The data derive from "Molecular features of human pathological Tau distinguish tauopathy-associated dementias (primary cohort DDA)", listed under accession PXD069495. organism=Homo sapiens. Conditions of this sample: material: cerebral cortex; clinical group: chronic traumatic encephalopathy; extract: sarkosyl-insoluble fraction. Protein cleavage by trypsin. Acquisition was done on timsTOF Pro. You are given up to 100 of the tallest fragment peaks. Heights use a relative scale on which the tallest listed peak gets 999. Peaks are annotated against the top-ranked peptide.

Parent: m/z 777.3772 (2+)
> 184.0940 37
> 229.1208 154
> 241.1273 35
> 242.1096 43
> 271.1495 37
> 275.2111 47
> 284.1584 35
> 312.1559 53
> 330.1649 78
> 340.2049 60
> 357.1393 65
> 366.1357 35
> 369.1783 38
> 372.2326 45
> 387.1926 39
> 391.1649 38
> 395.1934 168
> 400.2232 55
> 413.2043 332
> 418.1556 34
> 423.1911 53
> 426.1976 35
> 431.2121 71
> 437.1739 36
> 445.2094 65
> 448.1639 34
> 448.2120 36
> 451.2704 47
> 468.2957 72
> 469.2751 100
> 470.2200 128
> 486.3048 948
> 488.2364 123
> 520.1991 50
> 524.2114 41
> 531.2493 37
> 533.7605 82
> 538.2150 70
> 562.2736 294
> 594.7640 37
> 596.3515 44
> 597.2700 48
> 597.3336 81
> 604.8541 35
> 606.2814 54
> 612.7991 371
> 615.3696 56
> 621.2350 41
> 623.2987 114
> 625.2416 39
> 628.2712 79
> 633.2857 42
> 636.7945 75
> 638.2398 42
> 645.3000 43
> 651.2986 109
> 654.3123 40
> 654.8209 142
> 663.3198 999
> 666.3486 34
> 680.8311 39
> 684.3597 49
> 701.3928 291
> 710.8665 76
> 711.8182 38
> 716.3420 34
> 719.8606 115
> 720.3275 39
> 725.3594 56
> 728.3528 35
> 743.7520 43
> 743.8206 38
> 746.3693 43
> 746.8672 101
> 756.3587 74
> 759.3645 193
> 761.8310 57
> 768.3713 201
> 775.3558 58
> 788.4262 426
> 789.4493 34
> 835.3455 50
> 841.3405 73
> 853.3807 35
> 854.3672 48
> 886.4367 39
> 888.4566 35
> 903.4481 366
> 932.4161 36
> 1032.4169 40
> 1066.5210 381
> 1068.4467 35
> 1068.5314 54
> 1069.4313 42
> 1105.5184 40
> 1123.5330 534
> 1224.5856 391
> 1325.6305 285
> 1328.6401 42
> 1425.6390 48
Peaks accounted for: no ion series assigned
Best hit: unassigned